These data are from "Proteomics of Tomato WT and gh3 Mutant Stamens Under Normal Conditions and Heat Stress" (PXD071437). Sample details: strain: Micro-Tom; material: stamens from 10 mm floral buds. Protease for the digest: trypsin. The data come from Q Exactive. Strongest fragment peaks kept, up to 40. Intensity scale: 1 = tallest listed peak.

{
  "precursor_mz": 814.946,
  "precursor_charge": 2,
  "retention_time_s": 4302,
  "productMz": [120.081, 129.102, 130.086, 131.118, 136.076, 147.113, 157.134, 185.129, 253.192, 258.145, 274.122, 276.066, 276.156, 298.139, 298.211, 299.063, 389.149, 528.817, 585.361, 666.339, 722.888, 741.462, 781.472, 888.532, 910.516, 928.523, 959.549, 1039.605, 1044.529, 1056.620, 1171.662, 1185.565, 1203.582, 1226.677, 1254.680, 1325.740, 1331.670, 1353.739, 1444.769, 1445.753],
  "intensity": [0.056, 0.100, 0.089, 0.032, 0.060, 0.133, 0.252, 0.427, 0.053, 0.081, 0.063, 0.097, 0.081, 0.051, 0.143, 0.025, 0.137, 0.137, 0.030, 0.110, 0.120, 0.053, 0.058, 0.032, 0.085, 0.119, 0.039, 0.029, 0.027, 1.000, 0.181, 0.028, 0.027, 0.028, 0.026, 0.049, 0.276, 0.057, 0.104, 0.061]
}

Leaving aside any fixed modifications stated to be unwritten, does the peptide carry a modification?
Yes. Mods: carbamidomethylation on C4.

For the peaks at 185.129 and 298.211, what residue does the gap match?
That is a gap of 113.082, so it matches leucine or isoleucine (L/I) (residue mass 113.084).

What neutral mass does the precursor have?
Evaluating 2 × (m/z − 1.00728) gives 1627.877 Da.

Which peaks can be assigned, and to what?
147.113 → y1
276.156 → y2
585.361 → y5
741.462 → y6
888.532 → y7
1056.620 → y9
528.817 → y9²⁺
1171.662 → y10
1331.670 → y11
666.339 → y11²⁺
1444.769 → y12
722.888 → y12²⁺
185.129 → b2
298.211 → b3
1044.529 → b9
1254.680 → b11
1353.739 → b12
129.102 → y1-H2O
130.086 → y1-NH3
258.145 → y2-H2O
1039.605 → y9-NH3
157.134 → a2
1226.677 → a11
1325.740 → a12
274.122 → LC[Carbamidomethyl] internal
276.066 → C[Carbamidomethyl]D internal
389.149 → LC[Carbamidomethyl]D internal
120.081 → imm. F

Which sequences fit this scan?
#1 ALLC[Carbamidomethyl]DPAFRPLVEK (firm)